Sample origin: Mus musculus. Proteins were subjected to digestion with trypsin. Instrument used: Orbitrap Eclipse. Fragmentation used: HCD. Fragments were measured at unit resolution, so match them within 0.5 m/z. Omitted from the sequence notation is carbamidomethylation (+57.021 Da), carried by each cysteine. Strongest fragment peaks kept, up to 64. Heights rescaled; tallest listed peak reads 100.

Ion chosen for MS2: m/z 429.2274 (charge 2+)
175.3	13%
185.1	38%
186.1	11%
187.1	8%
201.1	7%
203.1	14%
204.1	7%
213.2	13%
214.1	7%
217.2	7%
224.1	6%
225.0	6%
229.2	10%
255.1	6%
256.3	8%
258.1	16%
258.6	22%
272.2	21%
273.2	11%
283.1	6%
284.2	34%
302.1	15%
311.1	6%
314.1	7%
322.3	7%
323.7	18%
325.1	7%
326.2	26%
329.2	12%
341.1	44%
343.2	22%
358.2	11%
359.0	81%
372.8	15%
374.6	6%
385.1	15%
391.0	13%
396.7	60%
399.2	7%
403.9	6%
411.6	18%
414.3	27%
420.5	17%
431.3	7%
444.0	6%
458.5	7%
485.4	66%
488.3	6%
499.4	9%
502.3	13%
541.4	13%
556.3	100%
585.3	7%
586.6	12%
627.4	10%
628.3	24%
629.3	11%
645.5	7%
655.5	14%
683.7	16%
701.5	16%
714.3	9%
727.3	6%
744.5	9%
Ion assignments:
  343.2 y_3
  414.3 y_4
  485.4 y_5
  556.3 y_6
  655.5 y_7
  203.1 b_2
  302.1 b_3
  229.2 y_2-NH3
  326.2 y_3-NH3
  185.1 b_2-H2O
  284.2 b_3-H2O
  420.5 p-H2O(2+)
Match: DSVAAAPAR (0.99)
Mods: none
Share of listed intensity explained: 36%
Backbone bonds with an ion: 5 of 8
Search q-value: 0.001
Taxon: Mus musculus
Observed mass: 856.440 Da
Residues whose order the peaks leave open: D1-S2, P7-R9